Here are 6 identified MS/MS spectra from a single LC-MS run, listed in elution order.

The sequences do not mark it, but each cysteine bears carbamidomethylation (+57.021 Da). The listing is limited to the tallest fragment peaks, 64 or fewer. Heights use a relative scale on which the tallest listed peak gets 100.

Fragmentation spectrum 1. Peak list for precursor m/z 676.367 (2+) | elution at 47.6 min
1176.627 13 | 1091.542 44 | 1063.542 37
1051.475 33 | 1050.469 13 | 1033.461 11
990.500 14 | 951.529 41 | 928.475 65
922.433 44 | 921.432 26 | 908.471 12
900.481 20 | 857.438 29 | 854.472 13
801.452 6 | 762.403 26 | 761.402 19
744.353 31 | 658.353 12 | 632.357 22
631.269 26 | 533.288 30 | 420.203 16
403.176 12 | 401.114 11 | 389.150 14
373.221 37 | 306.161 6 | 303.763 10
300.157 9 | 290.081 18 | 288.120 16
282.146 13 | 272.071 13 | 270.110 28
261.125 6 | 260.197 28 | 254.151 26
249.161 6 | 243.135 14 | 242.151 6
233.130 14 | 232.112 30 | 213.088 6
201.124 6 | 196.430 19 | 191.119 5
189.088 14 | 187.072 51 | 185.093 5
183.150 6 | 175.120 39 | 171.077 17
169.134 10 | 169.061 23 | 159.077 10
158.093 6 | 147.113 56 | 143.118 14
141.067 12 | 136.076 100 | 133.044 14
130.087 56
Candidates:
1. GETLPPVGIDPTR (99%)
Annotation:
1176.627 13 <?> | 1091.542 44 <?> | 1063.542 37 <?>
1051.475 33 <?> | 1050.469 13 <?> | 1033.461 11 <?>
990.500 14 <?> | 951.529 41 <y9+> | 928.475 65 <?>
922.433 44 <?> | 921.432 26 <?> | 908.471 12 <?>
900.481 20 <?> | 857.438 29 <?> | 854.472 13 <y8+>
801.452 6 <?> | 762.403 26 <?> | 761.402 19 <?>
744.353 31 <?> | 658.353 12 <y6+> | 632.357 22 <?>
631.269 26 <?> | 533.288 30 <?> | 420.203 16 <?>
403.176 12 <?> | 401.114 11 <?> | 389.150 14 <?>
373.221 37 <y3+> | 306.161 6 <?> | 303.763 10 <?>
300.157 9 <?> | 290.081 18 <?> | 288.120 16 <b3+>
282.146 13 <?> | 272.071 13 <?> | 270.110 28 <b3-H2O+>
261.125 6 <?> | 260.197 28 <?> | 254.151 26 <?>
249.161 6 <?> | 243.135 14 <?> | 242.151 6 <?>
233.130 14 <?> | 232.112 30 <?> | 213.088 6 <?>
201.124 6 <?> | 196.430 19 <?> | 191.119 5 <?>
189.088 14 <?> | 187.072 51 <b2+> | 185.093 5 <?>
183.150 6 <?> | 175.120 39 <y1+> | 171.077 17 <?>
169.134 10 <?> | 169.061 23 <b2-H2O+> | 159.077 10 <a2+>
158.093 6 <y1-NH3+> | 147.113 56 <?> | 143.118 14 <?>
141.067 12 <?> | 136.076 100 <?> | 133.044 14 <?>
130.087 56 <?>
Probable second peptide in the scan: EGIECEVINMR (2+, m/z 675.32): b3+ at 300.157, y2+ at 306.161, y3+ at 420.203, y4+ at 533.288, y5+ at 632.357, y6+ at 761.402, y7+ at 921.432, y8+ at 1050.469

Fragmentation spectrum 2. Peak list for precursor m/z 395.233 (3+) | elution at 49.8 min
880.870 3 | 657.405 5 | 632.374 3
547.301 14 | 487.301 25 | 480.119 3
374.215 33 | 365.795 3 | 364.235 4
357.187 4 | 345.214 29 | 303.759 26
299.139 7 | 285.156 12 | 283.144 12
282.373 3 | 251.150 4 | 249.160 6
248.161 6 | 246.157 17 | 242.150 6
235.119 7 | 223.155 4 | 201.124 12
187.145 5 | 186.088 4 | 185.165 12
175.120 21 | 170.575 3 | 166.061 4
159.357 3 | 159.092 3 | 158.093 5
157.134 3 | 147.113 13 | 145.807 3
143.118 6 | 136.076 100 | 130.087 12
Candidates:
1. VGQLEGLLQAR (99%)
Annotation:
880.870 3 <?> | 657.405 5 <y6+> | 632.374 3 <?>
547.301 14 <?> | 487.301 25 <y4+> | 480.119 3 <?>
374.215 33 <y3+> | 365.795 3 <?> | 364.235 4 <?>
357.187 4 <y3-NH3+> | 345.214 29 <?> | 303.759 26 <?>
299.139 7 <?> | 285.156 12 <b3+> | 283.144 12 <?>
282.373 3 <?> | 251.150 4 <?> | 249.160 6 <?>
248.161 6 <?> | 246.157 17 <y2+> | 242.150 6 <?>
235.119 7 <?> | 223.155 4 <?> | 201.124 12 <?>
187.145 5 <?> | 186.088 4 <?> | 185.165 12 <?>
175.120 21 <y1+> | 170.575 3 <?> | 166.061 4 <?>
159.357 3 <?> | 159.092 3 <?> | 158.093 5 <y1-NH3+>
157.134 3 <?> | 147.113 13 <?> | 145.807 3 <?>
143.118 6 <?> | 136.076 100 <?> | 130.087 12 <?>

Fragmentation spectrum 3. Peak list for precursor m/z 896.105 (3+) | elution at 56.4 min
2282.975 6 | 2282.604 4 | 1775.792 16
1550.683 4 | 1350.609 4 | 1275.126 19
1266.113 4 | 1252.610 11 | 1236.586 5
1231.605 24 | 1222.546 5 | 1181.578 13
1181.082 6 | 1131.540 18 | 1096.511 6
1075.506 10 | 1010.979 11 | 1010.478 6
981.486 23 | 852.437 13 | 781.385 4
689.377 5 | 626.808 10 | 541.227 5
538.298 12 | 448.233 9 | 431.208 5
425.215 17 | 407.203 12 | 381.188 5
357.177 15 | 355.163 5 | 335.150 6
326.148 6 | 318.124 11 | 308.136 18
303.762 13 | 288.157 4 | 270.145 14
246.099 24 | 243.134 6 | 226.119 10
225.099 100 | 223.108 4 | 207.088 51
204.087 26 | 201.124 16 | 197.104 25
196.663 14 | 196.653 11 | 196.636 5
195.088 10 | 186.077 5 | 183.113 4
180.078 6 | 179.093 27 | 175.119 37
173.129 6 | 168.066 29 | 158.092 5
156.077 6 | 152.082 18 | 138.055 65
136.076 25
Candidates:
1. HSTVLENLPQEADRDEYQLLCR (99%)
Annotation:
2282.975 6 <?> | 2282.604 4 <?> | 1775.792 16 <y14-NH3+>
1550.683 4 <y12-NH3+> | 1350.609 4 <y10-NH3+> | 1275.126 19 <y21++>
1266.113 4 <y21-H2O++> | 1252.610 11 <y9+> | 1236.586 5 <?>
1231.605 24 <y20++> | 1222.546 5 <?> | 1181.578 13 <y19++ 13C>
1181.082 6 <y19++> | 1131.540 18 <y18++> | 1096.511 6 <y8+>
1075.506 10 <?> | 1010.979 11 <y16++ 13C> | 1010.478 6 <y16++>
981.486 23 <y7+> | 852.437 13 <y6+> | 781.385 4 <b7+>
689.377 5 <y5+> | 626.808 10 <y9++> | 541.227 5 <internal-PQEAD>
538.298 12 <b5+> | 448.233 9 <y3+> | 431.208 5 <y3-NH3+>
425.215 17 <b4+> | 407.203 12 <b4-H2O+> | 381.188 5 <?>
357.177 15 <internal-LEN> | 355.163 5 <internal-PQE> | 335.150 6 <y2+>
326.148 6 <b3+> | 318.124 11 <y2-NH3+> | 308.136 18 <b3-H2O+>
303.762 13 <?> | 288.157 4 <internal-STV> | 270.145 14 <internal-STV-H2O>
246.099 24 <?> | 243.134 6 <internal-LE> | 226.119 10 <internal-PQ>
225.099 100 <b2+> | 223.108 4 <?> | 207.088 51 <b2-H2O+>
204.087 26 <?> | 201.124 16 <internal-TV> | 197.104 25 <a2+>
196.663 14 <?> | 196.653 11 <?> | 196.636 5 <?>
195.088 10 <?> | 186.077 5 <?> | 183.113 4 <internal-TV-H2O>
180.078 6 <?> | 179.093 27 <?> | 175.119 37 <y1+>
173.129 6 <internal-TV-CO> | 168.066 29 <?> | 158.092 5 <y1-NH3+>
156.077 6 <?> | 152.082 18 <?> | 138.055 65 <?>
136.076 25 <imm(Y)>

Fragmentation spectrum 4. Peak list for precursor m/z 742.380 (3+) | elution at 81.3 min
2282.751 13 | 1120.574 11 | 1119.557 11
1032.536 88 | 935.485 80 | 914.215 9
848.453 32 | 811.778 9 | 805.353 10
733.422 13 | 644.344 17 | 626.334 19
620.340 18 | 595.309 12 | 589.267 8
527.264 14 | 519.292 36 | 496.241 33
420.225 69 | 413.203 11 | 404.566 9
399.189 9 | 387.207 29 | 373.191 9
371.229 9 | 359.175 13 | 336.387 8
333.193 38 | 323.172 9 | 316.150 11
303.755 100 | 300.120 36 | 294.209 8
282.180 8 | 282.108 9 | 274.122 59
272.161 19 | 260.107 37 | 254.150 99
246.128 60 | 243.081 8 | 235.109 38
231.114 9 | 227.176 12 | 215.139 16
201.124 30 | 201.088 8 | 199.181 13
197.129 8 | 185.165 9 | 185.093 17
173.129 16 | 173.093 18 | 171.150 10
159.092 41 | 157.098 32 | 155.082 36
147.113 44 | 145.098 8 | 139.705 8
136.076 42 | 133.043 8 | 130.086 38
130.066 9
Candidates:
1. ATVVCLISDFSPSDLTVSWK (99%)
Annotation:
2282.751 13 <?> | 1120.574 11 <?> | 1119.557 11 <?>
1032.536 88 <y9+> | 935.485 80 <y8+> | 914.215 9 <?>
848.453 32 <y7+> | 811.778 9 <?> | 805.353 10 <?>
733.422 13 <y6+> | 644.344 17 <b6+> | 626.334 19 <b6-H2O+>
620.340 18 <y5+> | 595.309 12 <?> | 589.267 8 <?>
527.264 14 <?> | 519.292 36 <y4+> | 496.241 33 <?>
420.225 69 <y3+> | 413.203 11 <internal-PSDL> | 404.566 9 <?>
399.189 9 <?> | 387.207 29 <internal-CLI> | 373.191 9 <internal-VCL>
371.229 9 <b4+> | 359.175 13 <internal-VVC> | 336.387 8 <?>
333.193 38 <y2+> | 323.172 9 <?> | 316.150 11 <internal-ISD>
303.755 100 <?> | 300.120 36 <internal-PSD> | 294.209 8 <?>
282.180 8 <?> | 282.108 9 <internal-PSD-H2O> | 274.122 59 <internal-CL>
272.161 19 <b3+> | 260.107 37 <internal-VC> | 254.150 99 <b3-H2O+>
246.128 60 <internal-CL-CO> | 243.081 8 <?> | 235.109 38 <internal-FS>
231.114 9 <?> | 227.176 12 <internal-LI> | 215.139 16 <internal-LT>
201.124 30 <internal-TV> | 201.088 8 <?> | 199.181 13 <internal-LI-CO>
197.129 8 <internal-LT-H2O> | 185.165 9 <?> | 185.093 17 <internal-SP>
173.129 16 <internal-TV-CO> | 173.093 18 <b2+> | 171.150 10 <?>
159.092 41 <imm(W)> | 157.098 32 <internal-SP-CO> | 155.082 36 <b2-H2O+>
147.113 44 <y1+> | 145.098 8 <a2+> | 139.705 8 <?>
136.076 42 <?> | 133.043 8 <imm(C(cam))> | 130.086 38 <y1-NH3+>
130.066 9 <?>

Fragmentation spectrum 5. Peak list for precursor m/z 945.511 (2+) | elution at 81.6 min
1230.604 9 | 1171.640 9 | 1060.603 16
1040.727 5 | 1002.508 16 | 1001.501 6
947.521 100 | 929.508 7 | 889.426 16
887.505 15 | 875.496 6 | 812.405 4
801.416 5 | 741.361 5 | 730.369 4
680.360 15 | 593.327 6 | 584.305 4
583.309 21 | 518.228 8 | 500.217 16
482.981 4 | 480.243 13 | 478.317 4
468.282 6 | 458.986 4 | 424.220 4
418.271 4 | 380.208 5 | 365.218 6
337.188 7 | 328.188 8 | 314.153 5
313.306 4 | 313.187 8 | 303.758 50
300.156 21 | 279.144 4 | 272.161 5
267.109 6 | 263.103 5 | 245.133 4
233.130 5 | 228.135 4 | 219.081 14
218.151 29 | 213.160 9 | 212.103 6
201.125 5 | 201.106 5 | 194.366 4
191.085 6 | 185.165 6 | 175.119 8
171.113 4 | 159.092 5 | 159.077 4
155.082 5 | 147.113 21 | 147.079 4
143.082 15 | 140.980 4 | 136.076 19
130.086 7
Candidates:
1. SMLGELAQIPGLSLDFAK (99%)
Annotation:
1230.604 9 <?> | 1171.640 9 <y11-NH3+> | 1060.603 16 <y10+>
1040.727 5 <?> | 1002.508 16 <?> | 1001.501 6 <?>
947.521 100 <y9+> | 929.508 7 <y9-H2O+> | 889.426 16 <?>
887.505 15 <?> | 875.496 6 <?> | 812.405 4 <b8-H2O+>
801.416 5 <?> | 741.361 5 <?> | 730.369 4 <?>
680.360 15 <y6+> | 593.327 6 <y5+> | 584.305 4 <?>
583.309 21 <internal-PGLSLD> | 518.228 8 <b5+> | 500.217 16 <b5-H2O+>
482.981 4 <?> | 480.243 13 <y4+> | 478.317 4 <?>
468.282 6 <internal-PGLSL> | 458.986 4 <?> | 424.220 4 <?>
418.271 4 <?> | 380.208 5 <?> | 365.218 6 <y3+>
337.188 7 <?> | 328.188 8 <?> | 314.153 5 <b3-H2O+>
313.306 4 <?> | 313.187 8 <internal-LAQ> | 303.758 50 <?>
300.156 21 <internal-LGE> | 279.144 4 <?> | 272.161 5 <?>
267.109 6 <?> | 263.103 5 <internal-DF> | 245.133 4 <internal-ML>
233.130 5 <?> | 228.135 4 <?> | 219.081 14 <b2+>
218.151 29 <y2+> | 213.160 9 <?> | 212.103 6 <?>
201.125 5 <y2-NH3+> | 201.106 5 <?> | 194.366 4 <?>
191.085 6 <a2+> | 185.165 6 <?> | 175.119 8 <?>
171.113 4 <internal-LG> | 159.092 5 <?> | 159.077 4 <?>
155.082 5 <internal-PG> | 147.113 21 <y1+> | 147.079 4 <?>
143.082 15 <?> | 140.980 4 <?> | 136.076 19 <?>
130.086 7 <y1-NH3+>

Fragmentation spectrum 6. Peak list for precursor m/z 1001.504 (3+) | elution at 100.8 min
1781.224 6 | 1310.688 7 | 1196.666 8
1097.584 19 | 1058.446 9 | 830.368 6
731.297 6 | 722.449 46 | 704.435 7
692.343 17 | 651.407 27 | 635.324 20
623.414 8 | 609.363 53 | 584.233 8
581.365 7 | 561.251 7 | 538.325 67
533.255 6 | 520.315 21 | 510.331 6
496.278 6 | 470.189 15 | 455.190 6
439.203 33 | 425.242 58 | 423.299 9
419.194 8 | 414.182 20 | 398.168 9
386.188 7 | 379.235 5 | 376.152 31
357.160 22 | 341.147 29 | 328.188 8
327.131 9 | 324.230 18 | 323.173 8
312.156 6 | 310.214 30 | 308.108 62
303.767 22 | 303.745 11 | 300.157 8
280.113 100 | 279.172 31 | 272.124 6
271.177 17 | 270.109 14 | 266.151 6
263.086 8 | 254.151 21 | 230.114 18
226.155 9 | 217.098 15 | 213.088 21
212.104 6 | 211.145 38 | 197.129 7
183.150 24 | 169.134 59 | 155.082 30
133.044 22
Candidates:
1. LPIVDIAPYDVGGPDQEFGVDIGPVCFL (90%)
Annotation:
1781.224 6 <?> | 1310.688 7 <b13+> | 1196.666 8 <b11+>
1097.584 19 <b10+> | 1058.446 9 <?> | 830.368 6 <?>
731.297 6 <?> | 722.449 46 <b7+> | 704.435 7 <b7-H2O+>
692.343 17 <y6+> | 651.407 27 <b6+> | 635.324 20 <y5+>
623.414 8 <a6+> | 609.363 53 <internal-PIVDIA> | 584.233 8 <?>
581.365 7 <?> | 561.251 7 <?> | 538.325 67 <b5+>
533.255 6 <?> | 520.315 21 <b5-H2O+> | 510.331 6 <a5+>
496.278 6 <?> | 470.189 15 <internal-PDQE> | 455.190 6 <?>
439.203 33 <y3+> | 425.242 58 <internal-PIVD> | 423.299 9 <b4+>
419.194 8 <internal-FGVD> | 414.182 20 <internal-GPVC> | 398.168 9 <internal-GPDQ>
386.188 7 <?> | 379.235 5 <?> | 376.152 31 <internal-PYD>
357.160 22 <internal-PVC> | 341.147 29 <internal-PDQ> | 328.188 8 <internal-IVD>
327.131 9 <internal-GGPD> | 324.230 18 <b3+> | 323.173 8 <?>
312.156 6 <?> | 310.214 30 <internal-PIV> | 308.108 62 <?>
303.767 22 <?> | 303.745 11 <?> | 300.157 8 <internal-DIA>
280.113 100 <?> | 279.172 31 <y2+> | 272.124 6 <internal-DVG>
271.177 17 <?> | 270.109 14 <internal-GPD> | 266.151 6 <?>
263.086 8 <?> | 254.151 21 <internal-GPV> | 230.114 18 <?>
226.155 9 <?> | 217.098 15 <?> | 213.088 21 <?>
212.104 6 <internal-GGP> | 211.145 38 <b2+> | 197.129 7 <?>
183.150 24 <a2+> | 169.134 59 <?> | 155.082 30 <?>
133.044 22 <imm(C(cam))>

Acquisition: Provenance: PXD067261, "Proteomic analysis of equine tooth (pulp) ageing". Organism(s): Equus caballus. Label-free proteomics of horse cheek tooth dental pulp to characterise protein changes with ageing and dental disease. Teeth came from mature adult, old healthy and diseased (apical infection) horses, with old healthy teeth as age-matched controls for disease. Conditions of this sample: material: dental pulp of cheek tooth; extract: guanidine hydrochloride extract. Proteins were subjected to digestion with trypsin. Which instrument? Q Exactive HF.